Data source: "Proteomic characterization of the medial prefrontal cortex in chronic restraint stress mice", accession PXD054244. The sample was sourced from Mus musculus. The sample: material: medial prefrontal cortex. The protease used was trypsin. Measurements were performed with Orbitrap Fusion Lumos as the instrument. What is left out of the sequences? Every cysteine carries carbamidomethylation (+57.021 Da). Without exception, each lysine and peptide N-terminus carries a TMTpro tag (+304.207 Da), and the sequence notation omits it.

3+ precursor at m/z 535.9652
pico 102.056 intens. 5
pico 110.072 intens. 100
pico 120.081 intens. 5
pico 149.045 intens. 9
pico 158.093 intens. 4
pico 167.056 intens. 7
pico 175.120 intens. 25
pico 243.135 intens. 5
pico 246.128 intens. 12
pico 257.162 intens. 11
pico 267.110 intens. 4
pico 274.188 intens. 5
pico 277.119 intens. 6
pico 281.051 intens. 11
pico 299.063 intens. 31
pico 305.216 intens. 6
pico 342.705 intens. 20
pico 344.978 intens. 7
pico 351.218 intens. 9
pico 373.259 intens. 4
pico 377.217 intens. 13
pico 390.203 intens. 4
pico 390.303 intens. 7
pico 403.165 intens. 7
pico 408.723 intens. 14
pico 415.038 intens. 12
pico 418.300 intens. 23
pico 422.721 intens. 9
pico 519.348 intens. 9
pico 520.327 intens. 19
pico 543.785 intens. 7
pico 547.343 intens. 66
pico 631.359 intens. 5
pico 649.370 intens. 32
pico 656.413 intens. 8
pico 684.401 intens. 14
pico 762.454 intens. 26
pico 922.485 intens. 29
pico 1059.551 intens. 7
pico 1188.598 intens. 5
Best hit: LEHCIEFVVR (0.99)
Formula: C66[13C]7H117N17[15N]2O19S
Precursor mass error: +4.2 ppm
Backbone bonds with an ion: 9 of 9
Source protein: NT-3 growth factor receptor (Ntrk3, Q6VNS1)
Residues: 317-326
Protein's organism: Mus musculus
Neutral mass: 1604.874 Da
Order not shown by the fragments: none
Peak assignments: Imm-H (110.07); b2 (547.34); y5 (649.37); y7 (922.49); y6 (762.45); y1 (175.12); b1 (418.30); b3++ (342.71); y4 (520.33); b3 (684.40); y2-NH3 (257.16); b4++ (422.72); a2 (519.35); a3 (656.41); y8 (1059.55); a1 (390.30); internal CIE (403.17); b6++ (543.79); internal EF (277.12); whole tag (305.22); internal IE (243.14); Imm-F (120.08); y5-H2O (631.36); y9 (1188.60); Imm-E (102.06); y2 (274.19); y1-NH3 (158.09); y3 (373.26); internal IEF (390.20); internal EH (267.11)